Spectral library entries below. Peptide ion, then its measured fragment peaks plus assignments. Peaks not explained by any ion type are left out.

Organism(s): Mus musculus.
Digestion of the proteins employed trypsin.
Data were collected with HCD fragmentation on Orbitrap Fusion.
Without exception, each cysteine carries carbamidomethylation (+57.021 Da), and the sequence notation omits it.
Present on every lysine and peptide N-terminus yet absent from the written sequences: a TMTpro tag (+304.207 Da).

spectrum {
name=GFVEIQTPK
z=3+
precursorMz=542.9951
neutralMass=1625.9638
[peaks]
[101.071,7] "immonium Q"
[102.055,8] "immonium E"
[120.081,5] "immonium F"
[212.104,3] "QT-H2O internal"
[230.114,3] "QT internal"
[242.151,6] "IQ internal"
[274.691,31] "y2++"
[305.216,10] "cleaved tag"
[362.237,6] "b1"
[380.240,2] "y4-H2O++"
[451.322,39] "y1"
[481.311,7] "a2"
[509.306,32] "b2"
[548.375,68] "y2"
[580.380,6] "a3"
[608.375,35] "b3"
[631.410,2] "y3-H2O"
[649.422,8] "y3"
[709.423,10] "a4"
[737.418,100] "b4"
[760.457,3] "y4-NH3"
[822.504,3] "a5"
[850.502,15] "b5"
[950.565,2] "a6"
[978.560,5] "b6"
}
Estimated probability: 0.99